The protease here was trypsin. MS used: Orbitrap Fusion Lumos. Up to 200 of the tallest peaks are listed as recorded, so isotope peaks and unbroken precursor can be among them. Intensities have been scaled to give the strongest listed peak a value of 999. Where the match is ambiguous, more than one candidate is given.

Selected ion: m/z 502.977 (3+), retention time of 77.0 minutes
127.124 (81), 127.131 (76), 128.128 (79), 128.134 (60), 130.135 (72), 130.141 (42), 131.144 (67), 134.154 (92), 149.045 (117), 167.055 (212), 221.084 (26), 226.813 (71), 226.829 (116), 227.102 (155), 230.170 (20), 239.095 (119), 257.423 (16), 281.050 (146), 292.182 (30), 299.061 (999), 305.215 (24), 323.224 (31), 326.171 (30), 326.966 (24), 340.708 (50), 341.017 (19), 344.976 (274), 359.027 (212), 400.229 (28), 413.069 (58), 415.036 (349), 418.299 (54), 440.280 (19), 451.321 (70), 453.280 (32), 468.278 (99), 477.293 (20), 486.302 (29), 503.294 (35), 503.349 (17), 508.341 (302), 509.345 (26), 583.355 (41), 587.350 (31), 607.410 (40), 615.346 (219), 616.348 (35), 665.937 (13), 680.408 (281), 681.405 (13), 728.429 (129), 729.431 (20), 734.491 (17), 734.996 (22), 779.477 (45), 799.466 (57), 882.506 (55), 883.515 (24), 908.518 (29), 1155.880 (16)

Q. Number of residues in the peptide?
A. Residue count: 8.

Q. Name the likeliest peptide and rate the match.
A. {"(tmtpro)-YFLATVGK(tmtpro)": "99%"}

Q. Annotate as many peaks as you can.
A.
127.124: reporter ion
127.131: reporter ion
128.128: reporter ion
128.134: reporter ion
130.135: reporter ion
130.141: reporter ion
131.144: reporter ion
134.154: reporter ion
305.215: intact tag
440.280: a1
451.321: y1
468.278: b1
508.341: y2
509.345: y2 isotope
587.350: a2
607.410: y3
615.346: b2
616.348: b2 isotope
728.429: b3
729.431: b3 isotope
799.466: b4
882.506: b5-H2O
883.515: b5-H2O isotope

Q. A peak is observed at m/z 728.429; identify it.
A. The peak at m/z 728.429 is the ion b3, which here means the first 3 residues (YFL), charge 1+.

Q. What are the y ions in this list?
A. y1, y2 and y3.

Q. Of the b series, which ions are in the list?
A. b1, b2, b3 and b4.